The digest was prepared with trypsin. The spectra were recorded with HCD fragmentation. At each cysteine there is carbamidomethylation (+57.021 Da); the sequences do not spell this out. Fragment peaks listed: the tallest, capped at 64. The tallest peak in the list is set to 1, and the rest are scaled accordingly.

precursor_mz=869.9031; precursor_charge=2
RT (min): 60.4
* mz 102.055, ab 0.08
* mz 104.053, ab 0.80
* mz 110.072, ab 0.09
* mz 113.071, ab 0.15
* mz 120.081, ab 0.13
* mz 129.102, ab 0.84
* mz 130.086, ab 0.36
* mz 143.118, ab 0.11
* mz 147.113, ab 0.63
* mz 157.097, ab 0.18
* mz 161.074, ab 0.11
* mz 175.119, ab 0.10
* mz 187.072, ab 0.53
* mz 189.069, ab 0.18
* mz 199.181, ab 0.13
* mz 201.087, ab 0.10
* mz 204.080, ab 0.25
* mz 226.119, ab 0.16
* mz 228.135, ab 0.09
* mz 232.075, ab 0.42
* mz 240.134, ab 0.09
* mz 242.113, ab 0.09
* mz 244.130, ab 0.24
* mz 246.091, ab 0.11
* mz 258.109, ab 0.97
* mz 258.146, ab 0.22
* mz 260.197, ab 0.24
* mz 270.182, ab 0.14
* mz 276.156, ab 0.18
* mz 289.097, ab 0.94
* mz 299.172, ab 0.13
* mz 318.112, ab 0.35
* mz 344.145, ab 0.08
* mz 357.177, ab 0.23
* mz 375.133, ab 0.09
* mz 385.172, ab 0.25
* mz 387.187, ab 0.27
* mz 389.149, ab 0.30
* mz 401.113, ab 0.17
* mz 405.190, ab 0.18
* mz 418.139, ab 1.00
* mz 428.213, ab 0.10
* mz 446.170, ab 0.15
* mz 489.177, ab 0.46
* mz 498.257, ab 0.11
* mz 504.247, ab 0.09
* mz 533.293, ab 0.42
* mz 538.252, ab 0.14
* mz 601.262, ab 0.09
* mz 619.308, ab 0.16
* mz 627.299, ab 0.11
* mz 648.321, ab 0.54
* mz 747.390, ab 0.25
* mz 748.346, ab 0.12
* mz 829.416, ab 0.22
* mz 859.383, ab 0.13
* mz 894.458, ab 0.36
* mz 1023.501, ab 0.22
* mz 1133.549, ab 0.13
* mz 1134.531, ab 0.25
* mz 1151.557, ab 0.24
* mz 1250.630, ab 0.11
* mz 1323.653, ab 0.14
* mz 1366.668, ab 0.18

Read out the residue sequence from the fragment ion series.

Charge 2+ and m/z 869.9031 put the neutral mass of the precursor at 1737.792 Da.

Series: y; read from: C-terminus; start: water plus a proton (19.018):
y1 147.113: +128.095 = K
y2 276.156: +129.043 = E
y4 533.293: +257.137 = a mass that would fit E + K, or R + T
y5 648.321: +115.028 = D
y6 747.390: +99.069 = V
y7 894.458: +147.068 = F
y8 1023.501: +129.043 = E
y9 1151.557: +128.056 = Q
y10 1250.630: +99.073 = V
Subtract the last y ion from the whole peptide (MH+): 488.17 = an open gap

b ladder as read from the N-terminus, with a proton (1.007) as the base:
b2 232.075: +231.068 = a mass that would fit A + C(+57.02)
b3 289.097: +57.022 = G
b4 418.139: +129.042 = E
b5 489.177: +71.038 = A

From these steps alone: {231.068}GEAVQEFVD{257.137}EK.

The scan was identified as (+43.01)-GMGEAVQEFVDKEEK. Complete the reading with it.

231.068: (+43.01)-GM, 231.068 by calculation
257.137: KE, 257.138 by calculation
Total: 1737.788 Da calculated, 1737.792 Da from the precursor.

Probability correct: 99%
Fragment matches: 147.113 (y1) | 276.156 (y2) | 533.293 (y4) | 648.321 (y5) | 747.390 (y6) | 894.458 (y7) | 1023.501 (y8) | 1151.557 (y9) | 1250.630 (y10) | 232.075 (b2) | 289.097 (b3) | 418.139 (b4) | 489.177 (b5) | 129.102 (y1-H2O) | 130.086 (y1-NH3) | 258.146 (y2-H2O) | 387.187 (y3-H2O) | 1133.549 (y9-H2O) | 1134.531 (y9-NH3) | 204.080 (a2) | 161.074 (int. MG-CO) | 187.072 (int. GE) | 189.069 (int. MG) | 201.087 (int. EA) | 228.135 (int. VQ) | 244.130 (int. DK) | 258.109 (int. QE) | 299.172 (int. AVQ) | 318.112 (int. MGE) | 357.177 (int. VQE) | 389.149 (int. MGEA) | 428.213 (int. EAVQ) | 504.247 (int. VQEF) | 102.055 (imm E) | 104.053 (imm M) | 120.081 (imm F)